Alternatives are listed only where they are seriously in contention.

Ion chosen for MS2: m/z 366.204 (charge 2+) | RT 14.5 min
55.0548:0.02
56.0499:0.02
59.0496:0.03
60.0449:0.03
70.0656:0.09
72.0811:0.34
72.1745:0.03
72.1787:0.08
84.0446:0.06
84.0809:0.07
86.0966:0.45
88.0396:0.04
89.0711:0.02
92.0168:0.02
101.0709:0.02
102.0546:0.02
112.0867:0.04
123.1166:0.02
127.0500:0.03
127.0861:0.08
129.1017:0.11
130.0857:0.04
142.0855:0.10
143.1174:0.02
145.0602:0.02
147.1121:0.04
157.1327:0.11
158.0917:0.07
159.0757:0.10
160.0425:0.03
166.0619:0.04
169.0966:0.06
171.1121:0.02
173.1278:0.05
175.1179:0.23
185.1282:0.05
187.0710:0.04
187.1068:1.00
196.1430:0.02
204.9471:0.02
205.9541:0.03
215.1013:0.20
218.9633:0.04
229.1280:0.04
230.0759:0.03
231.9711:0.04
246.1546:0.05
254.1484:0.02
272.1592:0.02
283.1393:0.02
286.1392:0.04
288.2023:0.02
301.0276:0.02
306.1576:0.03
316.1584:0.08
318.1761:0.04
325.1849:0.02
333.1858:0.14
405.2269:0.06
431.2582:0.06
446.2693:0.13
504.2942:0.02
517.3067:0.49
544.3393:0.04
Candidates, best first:
1. DVAISAR (95%)
Elemental formula: C30H54N10O11
From protein: Hydrogenase maturation protein (hypE, A0A088NNR9)
Measured neutral mass: 730.393 Da
Stretches of unproven order: D1-V2
Assigned peaks:
* 175.12 = y1
* 246.15 = y2
* 333.19 = y3
* 446.27 = y4
* 517.31 = y5
* 215.10 = b2
* 286.14 = b3
* 158.09 = y1-NH3
* 229.13 = y2-NH3
* 316.16 = y3-NH3
* 88.04 = a1
* 187.11 = a2
* 143.12 = internal VA-CO
* 157.13 = internal AI-CO
* 159.08 = internal SA
* 171.11 = internal VA
* 185.13 = internal AI
* 254.15 = internal AIS-H2O
* 272.16 = internal AIS
* 60.04 = imm(S)
* 72.08 = imm(V)
* 86.10 = imm(L/I)
* 112.09 = imm(R-NH3)

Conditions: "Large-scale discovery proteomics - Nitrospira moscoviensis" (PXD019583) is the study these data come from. The origin of the sample is Nitrospira moscoviensis. Conditions of this sample: run type: fraction series; strain: M-1; genome: NZ_CP011801.1; material: cells; medium: NOB mineral salts medium with nitrite; setting: membrane bioreactor, steady state; extract: soluble protein fraction, high pH reversed-phase fractionated; fraction: high pH fraction 1. Proteolysis: trypsin. Which instrument? Q Exactive.